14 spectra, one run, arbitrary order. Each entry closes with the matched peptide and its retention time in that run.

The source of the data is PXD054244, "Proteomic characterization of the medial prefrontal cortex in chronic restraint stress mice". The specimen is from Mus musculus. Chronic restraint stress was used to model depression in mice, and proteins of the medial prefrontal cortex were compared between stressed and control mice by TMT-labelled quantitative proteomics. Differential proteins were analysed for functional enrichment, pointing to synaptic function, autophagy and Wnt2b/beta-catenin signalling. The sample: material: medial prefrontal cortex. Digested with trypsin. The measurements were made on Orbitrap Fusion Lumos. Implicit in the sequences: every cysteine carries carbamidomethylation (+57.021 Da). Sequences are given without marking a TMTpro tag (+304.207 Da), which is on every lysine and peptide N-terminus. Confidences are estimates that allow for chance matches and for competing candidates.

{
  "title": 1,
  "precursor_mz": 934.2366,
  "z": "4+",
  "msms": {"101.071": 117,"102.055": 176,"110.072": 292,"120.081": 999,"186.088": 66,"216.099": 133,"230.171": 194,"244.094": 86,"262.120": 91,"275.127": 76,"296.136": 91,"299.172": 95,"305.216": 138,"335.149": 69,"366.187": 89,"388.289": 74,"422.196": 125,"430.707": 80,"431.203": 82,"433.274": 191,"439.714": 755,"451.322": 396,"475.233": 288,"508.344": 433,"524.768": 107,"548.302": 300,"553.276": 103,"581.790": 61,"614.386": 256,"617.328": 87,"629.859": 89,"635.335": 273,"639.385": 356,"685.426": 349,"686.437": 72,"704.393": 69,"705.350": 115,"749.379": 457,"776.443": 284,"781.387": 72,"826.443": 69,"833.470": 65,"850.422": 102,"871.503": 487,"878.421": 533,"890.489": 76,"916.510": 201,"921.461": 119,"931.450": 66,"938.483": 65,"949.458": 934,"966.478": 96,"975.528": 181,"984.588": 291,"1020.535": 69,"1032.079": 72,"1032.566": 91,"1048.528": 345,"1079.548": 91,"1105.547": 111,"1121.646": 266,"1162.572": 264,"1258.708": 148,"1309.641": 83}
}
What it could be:
1. QDSNEAVGGFFSQIGQLYMVHHLWAYK - very strong, 99%
Ions assigned: 451.32 y1 | 614.39 y2 | 685.43 y3 | 871.50 y4 | 984.59 y5 | 1121.65 y6 | 1258.71 y7 | 629.86 y7++ | 826.44 y10++ | 975.53 y13++ | 433.27 b1 | 548.30 b2 | 635.34 b3 | 749.38 b4 | 878.42 b5 | 949.46 b6 | 1048.53 b7 | 1105.55 b8 | 1162.57 b9 | 1309.64 b10 | 617.33 b3-H2O | 931.45 b6-H2O | 850.42 a5 | 921.46 a6 | 1020.54 a7 | 186.09 internal-GQ | 216.10 internal-SQ | 244.09 internal-NE | 262.12 internal-GGF | 275.13 internal-HH | 299.17 internal-QIG | 101.07 imm(Q) | 102.06 imm(E) | 110.07 imm(H) | 120.08 imm(F) | 305.22 tag ion
tR = 58.0 min

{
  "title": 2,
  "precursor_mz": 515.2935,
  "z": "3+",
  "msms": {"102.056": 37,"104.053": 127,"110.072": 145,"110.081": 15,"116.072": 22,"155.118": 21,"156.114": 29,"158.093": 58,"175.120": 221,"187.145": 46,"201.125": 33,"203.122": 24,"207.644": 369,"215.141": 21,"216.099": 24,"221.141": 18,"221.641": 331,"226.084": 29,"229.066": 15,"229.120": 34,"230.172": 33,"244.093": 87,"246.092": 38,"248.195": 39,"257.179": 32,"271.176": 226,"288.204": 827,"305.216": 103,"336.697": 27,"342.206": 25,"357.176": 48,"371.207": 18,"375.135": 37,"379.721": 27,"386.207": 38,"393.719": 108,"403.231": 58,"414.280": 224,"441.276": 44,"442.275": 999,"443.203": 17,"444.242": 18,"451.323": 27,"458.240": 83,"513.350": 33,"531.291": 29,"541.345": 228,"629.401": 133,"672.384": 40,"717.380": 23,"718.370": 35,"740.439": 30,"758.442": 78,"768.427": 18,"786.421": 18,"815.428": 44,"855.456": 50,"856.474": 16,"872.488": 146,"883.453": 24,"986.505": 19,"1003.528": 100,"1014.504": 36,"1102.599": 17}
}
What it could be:
1. HVMNELIDLR - very strong, 99%
Ions assigned: 175.12 y1 | 288.20 y2 | 403.23 y3 | 629.40 y5 | 758.44 y6 | 379.72 y6++ | 872.49 y7 | 1003.53 y8 | 1102.60 y9 | 442.28 b1 | 221.64 b1++ | 541.35 b2 | 271.18 b2++ | 672.38 b3 | 336.70 b3++ | 393.72 b4++ | 458.24 b5++ | 158.09 y1-NH3 | 386.21 y3-NH3 | 740.44 y6-H2O | 855.46 y7-NH3 | 986.51 y8-NH3 | 414.28 a1 | 513.35 a2 | 201.13 internal-ID-CO | 216.10 internal-NE-CO | 226.08 internal-NE-H2O | 229.12 internal-ID | 244.09 internal-NE | 246.09 internal-MN | 342.21 internal-LID | 357.18 internal-NEL | 375.14 internal-MNE | 102.06 imm(E) | 104.05 imm(M) | 110.07 imm(H) | 305.22 tag ion
tR = 40.0 min

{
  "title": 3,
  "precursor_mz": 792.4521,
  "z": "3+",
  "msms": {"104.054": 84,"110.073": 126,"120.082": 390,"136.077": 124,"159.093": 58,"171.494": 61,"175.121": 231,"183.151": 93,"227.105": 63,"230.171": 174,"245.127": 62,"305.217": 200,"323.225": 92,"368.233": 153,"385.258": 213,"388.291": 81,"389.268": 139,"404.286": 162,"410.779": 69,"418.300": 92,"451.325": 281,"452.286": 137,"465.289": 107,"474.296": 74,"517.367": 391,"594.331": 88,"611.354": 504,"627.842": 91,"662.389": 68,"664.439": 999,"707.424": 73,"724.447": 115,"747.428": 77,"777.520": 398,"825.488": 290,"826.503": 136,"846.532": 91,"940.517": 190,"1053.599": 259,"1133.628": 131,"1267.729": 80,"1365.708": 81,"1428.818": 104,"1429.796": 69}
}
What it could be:
1. VLFICTANVIDTIPEPLR - very strong, 99%
Ions assigned: 175.12 y1 | 385.26 y3 | 611.35 y5 | 825.49 y7 | 940.52 y8 | 1053.60 y9 | 404.29 b1 | 517.37 b2 | 664.44 b3 | 777.52 b4 | 368.23 y3-NH3 | 594.33 y5-NH3 | 227.11 internal-PE | 120.08 imm(F) | 305.22 tag ion
tR = 59.2 min

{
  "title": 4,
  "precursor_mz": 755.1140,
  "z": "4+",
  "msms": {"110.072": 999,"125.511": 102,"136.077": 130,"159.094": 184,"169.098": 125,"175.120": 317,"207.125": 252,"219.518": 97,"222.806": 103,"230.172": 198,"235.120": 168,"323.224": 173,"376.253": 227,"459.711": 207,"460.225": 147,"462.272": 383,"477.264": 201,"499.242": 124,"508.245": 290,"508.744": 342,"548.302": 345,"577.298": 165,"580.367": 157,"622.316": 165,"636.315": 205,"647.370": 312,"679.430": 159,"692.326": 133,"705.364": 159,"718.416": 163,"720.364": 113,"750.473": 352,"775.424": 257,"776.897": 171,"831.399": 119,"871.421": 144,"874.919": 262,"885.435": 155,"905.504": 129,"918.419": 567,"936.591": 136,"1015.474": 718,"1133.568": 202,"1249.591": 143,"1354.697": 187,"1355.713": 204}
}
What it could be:
1. GDAVAGWGDHPALGCPHPPEDDSSLR - very strong, 99%
Ions assigned: 175.12 y1 | 462.27 y4 | 577.30 y5 | 692.33 y6 | 918.42 y8 | 459.71 y8++ | 1015.47 y9 | 508.25 y9++ | 1249.59 y11 | 477.26 b2 | 548.30 b3 | 647.37 b4 | 718.42 b5 | 775.42 b6 | 1133.57 b9 | 499.24 y9-H2O++ | 169.10 internal-PA | 207.13 internal-HP-CO | 235.12 internal-HP | 110.07 imm(H) | 159.09 imm(W) | 508.74 y9++ M+1
tR = 33.3 min

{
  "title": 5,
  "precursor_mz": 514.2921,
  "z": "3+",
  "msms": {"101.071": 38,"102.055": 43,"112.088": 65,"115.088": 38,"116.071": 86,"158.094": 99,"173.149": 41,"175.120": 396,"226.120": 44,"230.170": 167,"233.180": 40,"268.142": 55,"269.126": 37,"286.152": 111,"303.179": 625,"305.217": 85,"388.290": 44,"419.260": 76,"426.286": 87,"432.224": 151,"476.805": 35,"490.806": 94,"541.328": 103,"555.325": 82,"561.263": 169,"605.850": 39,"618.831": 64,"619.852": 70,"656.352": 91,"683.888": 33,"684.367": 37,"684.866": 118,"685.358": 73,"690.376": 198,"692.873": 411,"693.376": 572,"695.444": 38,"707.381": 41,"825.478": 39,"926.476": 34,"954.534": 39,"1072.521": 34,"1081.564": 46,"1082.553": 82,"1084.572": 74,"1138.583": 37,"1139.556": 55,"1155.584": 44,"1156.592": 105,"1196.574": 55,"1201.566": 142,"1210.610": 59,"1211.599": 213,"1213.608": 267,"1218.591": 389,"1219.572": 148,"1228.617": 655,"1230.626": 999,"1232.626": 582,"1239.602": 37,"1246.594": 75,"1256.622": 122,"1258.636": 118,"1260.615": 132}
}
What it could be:
1. NKEEEQR - very strong, 99%
Ions assigned: 175.12 y1 | 303.18 y2 | 432.22 y3 | 561.26 y4 | 419.26 b1 | 426.29 b2++ | 490.81 b3++ | 555.33 b4++ | 619.85 b5++ | 683.89 b6++ | 158.09 y1-NH3 | 286.15 y2-NH3 | 101.07 imm(Q) | 102.06 imm(E) | 112.09 imm(R-NH3) | 305.22 tag ion
tR = 18.6 min

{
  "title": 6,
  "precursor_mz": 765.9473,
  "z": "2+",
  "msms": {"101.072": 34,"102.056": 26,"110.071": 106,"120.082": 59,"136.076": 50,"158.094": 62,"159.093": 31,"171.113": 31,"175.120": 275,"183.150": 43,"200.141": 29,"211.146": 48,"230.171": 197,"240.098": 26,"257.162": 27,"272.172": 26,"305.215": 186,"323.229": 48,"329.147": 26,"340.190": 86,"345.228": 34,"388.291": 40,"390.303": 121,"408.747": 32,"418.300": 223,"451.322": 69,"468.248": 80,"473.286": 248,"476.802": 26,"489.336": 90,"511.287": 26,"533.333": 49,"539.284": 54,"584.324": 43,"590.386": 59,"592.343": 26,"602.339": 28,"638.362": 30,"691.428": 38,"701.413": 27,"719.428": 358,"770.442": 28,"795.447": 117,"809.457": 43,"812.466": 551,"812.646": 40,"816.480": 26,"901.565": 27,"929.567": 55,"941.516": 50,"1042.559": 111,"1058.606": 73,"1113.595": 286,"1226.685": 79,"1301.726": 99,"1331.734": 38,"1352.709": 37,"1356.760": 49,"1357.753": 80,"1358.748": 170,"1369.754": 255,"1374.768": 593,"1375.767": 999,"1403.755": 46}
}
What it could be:
1. LATEPLEQAVR - very strong, 99%
Ions assigned: 175.12 y1 | 345.23 y3 | 473.29 y4 | 812.47 y7 | 941.52 y8 | 1042.56 y9 | 1113.60 y10 | 418.30 b1 | 489.34 b2 | 590.39 b3 | 719.43 b4 | 816.48 b5 | 929.57 b6 | 1058.61 b7 | 158.09 y1-NH3 | 257.16 y2-NH3 | 584.32 y5-H2O | 795.45 y7-NH3 | 701.41 b4-H2O | 390.30 a1 | 171.11 internal-AV | 183.15 internal-PL-CO | 211.15 internal-PL | 329.15 internal-EQA | 340.19 internal-EPL | 468.25 internal-PLEQ | 539.28 internal-PLEQA | 101.07 imm(Q) | 102.06 imm(E) | 305.22 tag ion
tR = 37.1 min

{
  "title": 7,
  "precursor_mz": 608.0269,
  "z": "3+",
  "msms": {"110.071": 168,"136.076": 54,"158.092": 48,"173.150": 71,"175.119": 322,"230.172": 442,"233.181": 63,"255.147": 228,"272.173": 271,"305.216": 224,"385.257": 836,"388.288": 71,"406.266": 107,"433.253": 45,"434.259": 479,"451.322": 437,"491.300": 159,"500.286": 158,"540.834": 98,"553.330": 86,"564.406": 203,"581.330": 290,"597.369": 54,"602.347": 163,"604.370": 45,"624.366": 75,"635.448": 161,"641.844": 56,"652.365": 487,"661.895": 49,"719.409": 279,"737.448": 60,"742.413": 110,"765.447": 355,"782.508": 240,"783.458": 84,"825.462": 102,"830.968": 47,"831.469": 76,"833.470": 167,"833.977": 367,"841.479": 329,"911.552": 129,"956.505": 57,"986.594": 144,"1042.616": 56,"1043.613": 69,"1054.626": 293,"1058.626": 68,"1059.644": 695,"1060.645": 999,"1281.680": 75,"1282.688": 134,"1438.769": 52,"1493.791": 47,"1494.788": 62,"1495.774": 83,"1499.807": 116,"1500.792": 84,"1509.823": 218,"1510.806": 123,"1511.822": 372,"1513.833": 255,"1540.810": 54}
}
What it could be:
1. EKDVLEDIPR - very strong, 99%
Ions assigned: 175.12 y1 | 272.17 y2 | 385.26 y3 | 500.29 y4 | 742.41 y6 | 841.48 y7 | 956.51 y8 | 434.26 b1 | 491.30 b3++ | 540.83 b4++ | 597.37 b5++ | 661.90 b6++ | 719.41 b7++ | 158.09 y1-NH3 | 255.15 y2-NH3 | 406.27 a1 | 602.35 prec-NH3+++ | 305.22 tag ion
tR = 37.5 min

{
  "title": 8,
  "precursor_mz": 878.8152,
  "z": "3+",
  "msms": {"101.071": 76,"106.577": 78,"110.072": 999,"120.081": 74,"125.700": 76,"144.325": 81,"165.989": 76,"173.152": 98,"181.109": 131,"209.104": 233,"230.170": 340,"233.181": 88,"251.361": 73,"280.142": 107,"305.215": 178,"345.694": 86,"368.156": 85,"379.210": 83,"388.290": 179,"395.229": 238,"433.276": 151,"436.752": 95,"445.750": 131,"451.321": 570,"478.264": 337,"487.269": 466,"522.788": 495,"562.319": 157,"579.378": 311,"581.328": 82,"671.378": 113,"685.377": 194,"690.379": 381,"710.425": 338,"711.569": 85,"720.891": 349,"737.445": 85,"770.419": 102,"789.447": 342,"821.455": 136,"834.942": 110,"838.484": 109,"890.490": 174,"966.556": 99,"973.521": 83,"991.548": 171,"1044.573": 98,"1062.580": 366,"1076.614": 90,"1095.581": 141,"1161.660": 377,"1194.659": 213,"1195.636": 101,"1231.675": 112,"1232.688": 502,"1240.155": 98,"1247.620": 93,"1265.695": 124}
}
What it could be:
1. QEQVTTAVAHAVEQQMQK - very strong, 99%
Ions assigned: 451.32 y1 | 579.38 y2 | 710.43 y3 | 838.48 y4 | 966.56 y5 | 1095.58 y6 | 1194.66 y7 | 1265.70 y8 | 433.28 b1 | 562.32 b2 | 690.38 b3 | 789.45 b4 | 890.49 b5 | 991.55 b6 | 1062.58 b7 | 1161.66 b8 | 1232.69 b9 | 685.38 b10++ | 720.89 b11++ | 770.42 b12++ | 834.94 b13++ | 821.46 y4-NH3 | 973.52 b6-H2O | 1044.57 b7-H2O | 181.11 internal-AH-CO | 209.10 internal-AH | 280.14 internal-AHA | 379.21 internal-AVAH | 101.07 imm(Q) | 110.07 imm(H) | 305.22 tag ion
tR = 45.3 min

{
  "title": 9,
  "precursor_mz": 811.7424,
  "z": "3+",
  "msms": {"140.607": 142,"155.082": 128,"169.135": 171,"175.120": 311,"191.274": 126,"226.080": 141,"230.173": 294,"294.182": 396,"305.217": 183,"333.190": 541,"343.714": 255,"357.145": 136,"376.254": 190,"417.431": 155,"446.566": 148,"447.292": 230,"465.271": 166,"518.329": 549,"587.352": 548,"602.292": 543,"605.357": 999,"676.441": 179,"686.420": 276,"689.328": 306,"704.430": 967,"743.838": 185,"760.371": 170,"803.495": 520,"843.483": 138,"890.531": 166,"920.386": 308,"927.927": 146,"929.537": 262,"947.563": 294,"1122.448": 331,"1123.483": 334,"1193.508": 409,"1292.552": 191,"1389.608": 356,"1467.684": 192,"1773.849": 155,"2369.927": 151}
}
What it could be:
1. AAASVVSGPPVASDCASPGDSAR - very strong, 99%
Ions assigned: 175.12 y1 | 333.19 y3 | 602.29 y6 | 689.33 y7 | 760.37 y8 | 920.39 y9 | 1122.45 y11 | 1193.51 y12 | 1292.55 y13 | 1389.61 y14 | 743.84 y15++ | 376.25 b1 | 447.29 b2 | 518.33 b3 | 605.36 b4 | 704.43 b5 | 803.50 b6 | 890.53 b7 | 947.56 b8 | 587.35 b4-H2O | 686.42 b5-H2O | 929.54 b8-H2O | 155.08 internal-GP | 294.18 internal-PPV | 357.15 internal-SPGD | 305.22 tag ion
tR = 29.7 min

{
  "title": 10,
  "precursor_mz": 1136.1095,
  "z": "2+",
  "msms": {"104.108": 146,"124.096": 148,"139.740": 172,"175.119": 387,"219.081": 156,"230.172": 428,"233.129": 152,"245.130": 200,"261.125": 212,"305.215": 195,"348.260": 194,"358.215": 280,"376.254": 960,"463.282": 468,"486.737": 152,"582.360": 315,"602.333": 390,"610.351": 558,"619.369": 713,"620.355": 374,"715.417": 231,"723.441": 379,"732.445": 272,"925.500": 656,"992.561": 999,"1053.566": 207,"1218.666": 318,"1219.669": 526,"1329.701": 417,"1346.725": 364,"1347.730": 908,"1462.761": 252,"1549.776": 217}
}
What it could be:
1. ASFLSDQPEPYLPFLSR - very strong, 99%
Ions assigned: 175.12 y1 | 619.37 y5 | 732.45 y6 | 992.56 y8 | 1218.67 y10 | 1346.73 y11 | 376.25 b1 | 463.28 b2 | 610.35 b3 | 723.44 b4 | 925.50 b6 | 1053.57 b7 | 245.13 y2-NH3 | 358.22 y3-NH3 | 602.33 y5-NH3 | 715.42 y6-NH3 | 1329.70 y11-NH3 | 348.26 a1 | 582.36 a3 | 233.13 internal-PY-CO | 261.13 internal-PY | 305.22 tag ion
tR = 57.8 min

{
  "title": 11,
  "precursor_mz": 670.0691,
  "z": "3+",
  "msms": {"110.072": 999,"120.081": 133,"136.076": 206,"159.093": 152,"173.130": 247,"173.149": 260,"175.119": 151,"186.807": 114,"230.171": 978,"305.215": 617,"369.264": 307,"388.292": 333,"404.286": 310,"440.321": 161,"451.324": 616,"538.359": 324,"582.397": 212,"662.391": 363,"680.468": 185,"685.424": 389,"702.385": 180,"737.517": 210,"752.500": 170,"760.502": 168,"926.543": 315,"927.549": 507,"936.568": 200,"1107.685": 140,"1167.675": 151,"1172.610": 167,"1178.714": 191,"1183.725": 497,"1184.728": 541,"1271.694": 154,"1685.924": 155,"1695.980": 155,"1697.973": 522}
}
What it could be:
1. KVAAETDFSK - very strong, 99%
Ions assigned: 451.32 y1 | 538.36 y2 | 685.42 y3 | 1172.61 y8 | 1271.69 y9 | 737.52 b1 | 369.26 b1++ | 1107.69 b5 | 662.39 b7++ | 120.08 imm(F) | 305.22 tag ion
tR = 30.1 min

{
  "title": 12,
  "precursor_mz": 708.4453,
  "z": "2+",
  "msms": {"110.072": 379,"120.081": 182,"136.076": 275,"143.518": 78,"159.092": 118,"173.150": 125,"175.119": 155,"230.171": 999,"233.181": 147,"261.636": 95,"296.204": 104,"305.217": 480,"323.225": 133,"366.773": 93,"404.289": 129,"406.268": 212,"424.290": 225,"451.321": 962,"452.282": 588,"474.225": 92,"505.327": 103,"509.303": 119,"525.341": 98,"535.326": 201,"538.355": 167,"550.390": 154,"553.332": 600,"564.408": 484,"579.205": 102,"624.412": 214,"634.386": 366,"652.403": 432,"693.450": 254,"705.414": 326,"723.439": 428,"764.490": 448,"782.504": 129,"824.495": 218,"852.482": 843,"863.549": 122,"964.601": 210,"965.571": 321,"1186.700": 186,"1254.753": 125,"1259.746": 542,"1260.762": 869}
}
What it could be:
1. FTVAELK - very strong, 99%
Ions assigned: 451.32 y1 | 564.41 y2 | 693.45 y3 | 764.49 y4 | 863.55 y5 | 964.60 y6 | 452.28 b1 | 553.33 b2 | 652.40 b3 | 723.44 b4 | 852.48 b5 | 965.57 b6 | 535.33 b2-H2O | 634.39 b3-H2O | 424.29 a1 | 525.34 a2 | 624.41 a3 | 120.08 imm(F) | 305.22 tag ion
tR = 43.2 min

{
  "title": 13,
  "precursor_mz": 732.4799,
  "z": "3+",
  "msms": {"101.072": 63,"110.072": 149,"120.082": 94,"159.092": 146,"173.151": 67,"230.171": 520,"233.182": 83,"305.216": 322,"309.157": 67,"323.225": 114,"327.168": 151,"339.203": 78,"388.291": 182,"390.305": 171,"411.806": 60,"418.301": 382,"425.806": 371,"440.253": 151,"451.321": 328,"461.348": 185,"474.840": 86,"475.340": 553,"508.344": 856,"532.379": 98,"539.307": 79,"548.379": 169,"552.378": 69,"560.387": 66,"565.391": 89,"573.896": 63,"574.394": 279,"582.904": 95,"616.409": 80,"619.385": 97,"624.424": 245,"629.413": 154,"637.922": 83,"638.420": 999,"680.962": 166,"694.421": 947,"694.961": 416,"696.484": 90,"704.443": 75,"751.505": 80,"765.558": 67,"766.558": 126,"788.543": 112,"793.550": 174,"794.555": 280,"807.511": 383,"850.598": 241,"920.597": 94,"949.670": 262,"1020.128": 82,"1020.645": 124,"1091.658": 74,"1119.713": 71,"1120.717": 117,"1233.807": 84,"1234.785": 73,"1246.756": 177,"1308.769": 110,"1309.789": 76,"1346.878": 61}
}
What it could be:
1. IKVPTQIIWGK - very strong, 99%
Ions assigned: 451.32 y1 | 508.34 y2 | 694.42 y3 | 807.51 y4 | 920.60 y5 | 1246.76 y8 | 418.30 b1 | 850.60 b2 | 425.81 b2++ | 949.67 b3 | 475.34 b3++ | 574.39 b5++ | 638.42 b6++ | 694.96 b7++ | 751.51 b8++ | 339.20 y3-NH3++ | 565.39 b5-H2O++ | 629.41 b6-H2O++ | 390.31 a1 | 309.16 internal-PTQ-H2O | 327.17 internal-PTQ | 440.25 internal-PTQI | 532.38 internal-KV | 101.07 imm(Q) | 159.09 imm(W) | 305.22 tag ion
tR = 46.6 min

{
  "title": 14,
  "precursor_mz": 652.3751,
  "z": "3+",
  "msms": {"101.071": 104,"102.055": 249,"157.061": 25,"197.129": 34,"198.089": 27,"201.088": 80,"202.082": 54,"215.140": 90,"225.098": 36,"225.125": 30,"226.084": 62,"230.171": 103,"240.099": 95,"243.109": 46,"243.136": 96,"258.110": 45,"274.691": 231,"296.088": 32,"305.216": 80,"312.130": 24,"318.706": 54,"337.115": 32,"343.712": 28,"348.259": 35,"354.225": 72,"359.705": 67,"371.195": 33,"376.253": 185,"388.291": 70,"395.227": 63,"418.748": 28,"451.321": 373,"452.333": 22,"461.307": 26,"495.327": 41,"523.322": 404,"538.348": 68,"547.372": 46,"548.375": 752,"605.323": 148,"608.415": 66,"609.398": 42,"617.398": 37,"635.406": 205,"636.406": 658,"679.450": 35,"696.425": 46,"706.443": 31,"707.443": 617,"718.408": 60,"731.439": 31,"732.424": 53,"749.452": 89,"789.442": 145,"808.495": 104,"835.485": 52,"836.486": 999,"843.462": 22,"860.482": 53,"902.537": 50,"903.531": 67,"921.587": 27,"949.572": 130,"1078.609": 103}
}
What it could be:
1. AFLAELEQNSPK - very strong, 99%
Ions assigned: 451.32 y1 | 548.38 y2 | 274.69 y2++ | 635.41 y3 | 749.45 y4 | 376.25 b1 | 523.32 b2 | 636.41 b3 | 707.44 b4 | 836.49 b5 | 949.57 b6 | 1078.61 b7 | 617.40 y3-H2O | 731.44 y4-H2O | 732.42 y4-NH3 | 860.48 y5-NH3 | 348.26 a1 | 495.33 a2 | 608.42 a3 | 679.45 a4 | 808.50 a5 | 201.09 internal-AE | 202.08 internal-NS | 215.14 internal-EL-CO | 225.13 internal-EL-H2O | 240.10 internal-EQ-H2O | 243.11 internal-QN | 243.14 internal-EL | 258.11 internal-EQ | 371.20 internal-LEQ | 101.07 imm(Q) | 102.06 imm(E) | 305.22 tag ion
Probably mixed in: DANIALLELSASK (3+), giving 605.32 b3 | 696.43 y4 | 718.41 b4 | 789.44 b5
tR = 49.5 min